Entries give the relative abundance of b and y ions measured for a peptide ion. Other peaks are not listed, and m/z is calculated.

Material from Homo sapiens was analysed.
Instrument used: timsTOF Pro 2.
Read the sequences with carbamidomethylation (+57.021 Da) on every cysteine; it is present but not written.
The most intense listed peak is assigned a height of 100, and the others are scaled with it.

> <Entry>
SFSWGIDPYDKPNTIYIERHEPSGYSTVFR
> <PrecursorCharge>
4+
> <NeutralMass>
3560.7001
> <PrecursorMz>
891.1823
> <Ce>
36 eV
235.108 30.5 = b2+
322.140 33.2 = b3+
421.256 36.8 = y3+
507.256 49.0 = y9++
508.219 20.5 = b4+
565.241 100.0 = b5+
571.777 35.3 = y10++
609.336 23.2 = y5+
640.307 43.7 = y11++
678.325 60.0 = b6+
718.357 22.6 = y12++
754.346 29.5 = b13++
782.879 42.1 = y13++
793.352 49.0 = b7+
804.870 17.4 = b14++
829.420 22.1 = y7+
839.421 34.7 = y14++
861.412 45.8 = b15++
916.452 23.7 = y8+
920.952 48.4 = y15++
942.944 33.2 = b16++
977.495 40.5 = y16++
1013.505 55.8 = y9+
1028.018 37.9 = y17++
1053.468 21.1 = b9+
1085.040 36.8 = y18++
1133.566 28.4 = y19++
1142.058 31.1 = b19++
1142.548 10.0 = y10+
1168.495 23.7 = b10+
1197.614 21.6 = y20++
1255.127 23.2 = y21++
1323.635 11.1 = b22++
1385.185 42.1 = y23++

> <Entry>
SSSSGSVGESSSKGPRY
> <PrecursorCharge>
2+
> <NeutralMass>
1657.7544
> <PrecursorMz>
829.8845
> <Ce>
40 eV
349.135 44.6 = b4+
435.235 89.1 = y3+
492.257 100.0 = y4+
592.257 23.6 = b7+
620.352 90.9 = y5+
649.279 78.2 = b8+
707.383 66.4 = y6+
778.321 80.9 = b9+
794.416 47.3 = y7+
881.448 64.6 = y8+
1010.490 45.5 = y9+
1067.512 78.2 = y10+
1166.580 32.7 = y11+
1224.534 11.8 = b14+
1253.612 69.1 = y12+

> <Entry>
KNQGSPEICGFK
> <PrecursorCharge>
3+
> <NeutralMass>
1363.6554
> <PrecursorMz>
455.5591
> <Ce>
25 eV
243.145 37.1 = b2+
294.181 32.6 = y2+
312.662 7.9 = y5++
351.203 38.1 = y3+
371.204 41.6 = b3+
425.710 42.6 = y7++
428.225 43.3 = b4+
511.233 100.0 = y4+
515.257 59.1 = b5+
624.317 90.0 = y5+
741.353 39.5 = b7+
753.360 35.1 = y6+
850.413 27.5 = y7+
937.445 12.4 = y8+
994.466 12.0 = y9+

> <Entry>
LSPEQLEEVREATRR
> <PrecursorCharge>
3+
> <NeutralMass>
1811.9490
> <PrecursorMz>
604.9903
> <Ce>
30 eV
331.220 10.8 = y2+
573.305 54.2 = y9++
629.847 98.8 = y10++
632.347 78.3 = y5+
693.876 79.5 = y11++
758.397 100.0 = y12++
806.924 83.2 = y13++
850.440 96.4 = y14++

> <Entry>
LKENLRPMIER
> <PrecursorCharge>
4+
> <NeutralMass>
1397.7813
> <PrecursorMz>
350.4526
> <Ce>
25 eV
304.162 47.0 = y2+
323.173 30.0 = y5++
371.229 18.8 = b3+
377.732 33.8 = b6++
401.224 19.9 = y6++
417.246 72.5 = y3+
457.766 59.2 = y7++
485.272 47.7 = b4+
514.787 27.2 = y8++
548.286 37.6 = y4+
579.308 40.8 = y9++
645.339 100.0 = y5+
754.457 7.0 = b6+
982.550 7.3 = b8+

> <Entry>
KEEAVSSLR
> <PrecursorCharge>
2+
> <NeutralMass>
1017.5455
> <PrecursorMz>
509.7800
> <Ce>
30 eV
458.225 100.0 = b4+
462.267 62.7 = y4+
561.336 57.0 = y5+
632.373 76.8 = y6+
731.357 54.2 = b7+
761.415 53.5 = y7+
844.441 26.0 = b8+
890.458 78.9 = y8+

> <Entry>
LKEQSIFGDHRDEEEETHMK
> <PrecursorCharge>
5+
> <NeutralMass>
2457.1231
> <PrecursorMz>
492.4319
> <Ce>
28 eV
258.634 8.9 = y4++
371.229 61.6 = b3+
415.212 22.3 = y3+
452.197 47.3 = y7++
499.287 58.9 = b4+
516.260 38.4 = y4+
586.320 58.9 = b5+
645.302 53.6 = y5+
652.283 65.2 = y10++
699.404 68.8 = b6+
720.812 59.8 = y11++
774.345 54.4 = y6+
778.326 73.2 = y12++
806.836 51.8 = y13++
880.371 100.0 = y14++
903.388 94.6 = y7+
980.429 49.1 = y16++
1147.457 38.4 = y9+

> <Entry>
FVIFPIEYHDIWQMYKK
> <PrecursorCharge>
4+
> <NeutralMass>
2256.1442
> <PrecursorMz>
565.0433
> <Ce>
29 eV
275.208 25.3 = y2+
285.159 65.3 = y4++
360.228 67.4 = b3+
438.271 54.7 = y3+
569.312 48.4 = y4+
624.813 100.0 = y9++
697.370 54.7 = y5+
706.345 74.8 = y10++
770.866 62.1 = y11++
827.408 64.2 = y12++
875.935 84.2 = y13++
883.449 76.9 = y6+
996.534 85.3 = y7+
1111.560 77.9 = y8+
1248.619 21.1 = y9+
1411.683 22.1 = y10+

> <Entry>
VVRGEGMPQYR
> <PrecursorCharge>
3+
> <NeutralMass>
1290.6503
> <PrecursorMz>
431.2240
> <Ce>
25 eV
541.309 27.7 = b5+
563.294 100.0 = y4+
596.798 35.4 = y10++
598.331 22.7 = b6+
729.371 29.2 = b7+
937.420 14.2 = y8+

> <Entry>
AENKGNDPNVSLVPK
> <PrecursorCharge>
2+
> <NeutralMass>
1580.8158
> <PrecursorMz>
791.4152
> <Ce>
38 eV
244.166 100.0 = y2+
343.234 83.3 = y3+
443.225 98.8 = b4+
500.246 54.8 = b5+
543.350 83.3 = y5+
614.289 53.6 = b6+
642.419 69.0 = y6+
729.316 94.0 = b7+
826.369 10.7 = b8+
853.514 59.5 = y8+
940.412 79.8 = b9+
968.541 88.1 = y9+
1039.480 72.6 = b10+
1126.512 26.2 = b11+
1139.605 79.8 = y11+
1239.596 46.4 = b12+
1267.700 29.8 = y12+
1338.665 65.5 = b13+

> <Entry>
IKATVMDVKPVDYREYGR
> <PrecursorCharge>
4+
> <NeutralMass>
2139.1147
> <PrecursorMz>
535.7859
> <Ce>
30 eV
232.140 4.0 = y2+
395.204 11.2 = y3+
422.209 68.7 = y6++
479.723 16.6 = y7++
513.340 13.5 = b5+
524.246 19.1 = y4+
529.257 15.5 = y8++
577.783 100.0 = y9++
641.831 31.5 = y10++
691.365 29.2 = y11++
748.878 24.3 = y12++
759.407 14.8 = b7+
814.398 13.3 = y13++
843.411 13.9 = y6+
858.475 9.0 = b8+
863.933 18.9 = y14++
914.457 11.7 = y15++
949.975 13.9 = y16++
958.438 14.4 = y7+
1154.559 5.9 = y9+

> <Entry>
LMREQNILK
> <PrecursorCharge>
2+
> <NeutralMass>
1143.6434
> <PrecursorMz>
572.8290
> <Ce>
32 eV
260.197 64.6 = y2+
487.324 19.4 = y4+
530.276 27.0 = b4+
615.382 20.3 = y5+
658.334 24.5 = b5+
744.425 33.3 = y6+
772.377 100.0 = b6+
885.461 49.0 = b7+
900.526 31.6 = y7+
998.545 33.3 = b8+
1031.567 41.8 = y8+

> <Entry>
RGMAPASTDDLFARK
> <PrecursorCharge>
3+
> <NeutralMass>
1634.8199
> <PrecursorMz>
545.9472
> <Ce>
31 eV
303.214 11.0 = y2+
317.705 20.8 = y5++
345.170 17.1 = b3+
374.251 28.1 = y3+
375.219 2.4 = y6++
416.207 100.0 = b4+
432.732 4.8 = y7++
483.256 11.3 = y8++
513.260 18.6 = b5+
521.319 57.4 = y4+
526.772 23.2 = y9++
584.297 59.1 = b6+
610.817 16.0 = y11++
634.404 26.8 = y5+
646.336 7.1 = y12++
671.329 64.7 = b7+
749.430 43.9 = y6+
772.377 18.4 = b8+
864.457 51.1 = y7+
887.404 14.9 = b9+
965.505 12.5 = y8+
1002.431 27.1 = b10+
1052.537 12.5 = y9+
1115.515 11.0 = b11+
1123.574 2.2 = y10+
1220.627 11.9 = y11+

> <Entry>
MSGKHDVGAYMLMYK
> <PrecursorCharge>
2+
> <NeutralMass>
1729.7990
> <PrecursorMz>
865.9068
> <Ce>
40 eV
310.176 8.4 = y2+
404.196 68.9 = b4+
441.217 31.1 = y3+
541.255 63.9 = b5+
554.301 100.0 = y4+
656.282 30.2 = b6+
685.341 37.8 = y5+
755.350 60.5 = b7+
812.372 47.9 = b8+
848.404 32.8 = y6+
883.409 39.5 = b9+
976.463 10.1 = y8+
1046.472 46.2 = b10+
1075.531 36.1 = y9+
1177.513 25.2 = b11+
1190.558 60.5 = y10+
1327.617 41.2 = y11+
1421.637 29.4 = b13+